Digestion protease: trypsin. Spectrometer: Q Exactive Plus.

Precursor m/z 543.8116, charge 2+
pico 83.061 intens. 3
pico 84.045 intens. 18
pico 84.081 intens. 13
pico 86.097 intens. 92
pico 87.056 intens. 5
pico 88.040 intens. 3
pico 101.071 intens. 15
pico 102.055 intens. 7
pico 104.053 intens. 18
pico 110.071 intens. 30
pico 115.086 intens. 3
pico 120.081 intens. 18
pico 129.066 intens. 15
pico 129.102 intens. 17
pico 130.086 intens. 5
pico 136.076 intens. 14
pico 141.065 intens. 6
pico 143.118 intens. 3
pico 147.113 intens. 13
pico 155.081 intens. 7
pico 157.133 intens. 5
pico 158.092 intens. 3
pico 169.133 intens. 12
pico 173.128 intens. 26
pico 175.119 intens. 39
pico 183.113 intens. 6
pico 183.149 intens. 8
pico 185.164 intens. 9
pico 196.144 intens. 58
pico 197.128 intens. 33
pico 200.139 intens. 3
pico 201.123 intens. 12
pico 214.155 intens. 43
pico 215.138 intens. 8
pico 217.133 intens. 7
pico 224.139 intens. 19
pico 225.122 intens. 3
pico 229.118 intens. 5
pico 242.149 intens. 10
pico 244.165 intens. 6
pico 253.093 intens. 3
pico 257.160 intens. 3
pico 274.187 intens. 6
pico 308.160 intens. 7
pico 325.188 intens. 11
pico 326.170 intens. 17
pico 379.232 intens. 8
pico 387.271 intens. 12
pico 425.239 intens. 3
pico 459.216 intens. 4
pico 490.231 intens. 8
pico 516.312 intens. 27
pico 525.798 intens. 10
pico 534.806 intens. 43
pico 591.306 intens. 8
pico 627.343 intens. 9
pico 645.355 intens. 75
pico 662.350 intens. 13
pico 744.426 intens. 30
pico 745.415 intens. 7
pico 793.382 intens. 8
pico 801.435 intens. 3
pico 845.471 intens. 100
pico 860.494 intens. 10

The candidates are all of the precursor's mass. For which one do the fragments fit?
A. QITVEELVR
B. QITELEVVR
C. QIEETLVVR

A
Matches (b and y ions) = 8 for A, 5 for B and 4 for C.

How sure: firm
Identified fragments:
- 84.045: imm E-H2O
- 86.097: imm L/I
- 101.071: a1
- 102.055: imm E
- 158.092: y1-NH3
- 173.128: int TV-CO
- 175.119: y1
- 183.113: int TV-H2O
- 197.128: int IT-H2O
- 201.123: int TV
- 214.155: a2
- 215.138: int IT
- 224.139: b2-H2O
- 225.122: b2-NH3
- 229.118: int VE
- 242.149: b2
- 257.160: y2-NH3
- 274.187: y2
- 325.188: b3-H2O
- 326.170: b3-NH3
- 387.271: y3
- 425.239: b4-NH3
- 516.312: y4
- 534.806: precursor-H2O^2
- 627.343: y5-H2O
- 645.355: y5
- 744.426: y6
- 845.471: y7